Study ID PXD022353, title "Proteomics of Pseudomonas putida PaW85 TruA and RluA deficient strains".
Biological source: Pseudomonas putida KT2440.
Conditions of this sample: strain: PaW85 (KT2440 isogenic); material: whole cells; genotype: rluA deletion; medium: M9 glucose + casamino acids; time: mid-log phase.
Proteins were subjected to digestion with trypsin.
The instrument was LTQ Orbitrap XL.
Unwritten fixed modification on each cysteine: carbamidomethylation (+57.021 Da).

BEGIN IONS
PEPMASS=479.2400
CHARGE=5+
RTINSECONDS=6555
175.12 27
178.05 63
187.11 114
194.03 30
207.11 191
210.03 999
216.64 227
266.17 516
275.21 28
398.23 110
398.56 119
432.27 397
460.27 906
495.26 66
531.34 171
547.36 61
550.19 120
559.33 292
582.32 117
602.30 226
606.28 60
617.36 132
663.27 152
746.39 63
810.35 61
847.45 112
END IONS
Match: VRGFVQDDAHIFCTEDQVKK [90%]
Modifications: only the fixed ones; Calculated monoisotopic mass: 2391.1641 Da; Mass error: -0.2 ppm; Cleavages seen: 6 of 19; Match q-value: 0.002; Source protein: Threonine--tRNA ligase (thrS, Q88K27); Species: Pseudomonas putida; Stretches of unproven order: V1-F4, Q6-C13, D16-V18
Identified fragments: b4 460.27; a4 432.27; b5 559.33; a5 531.34; y5 617.36; y7 847.45; y6 746.39; y2 275.21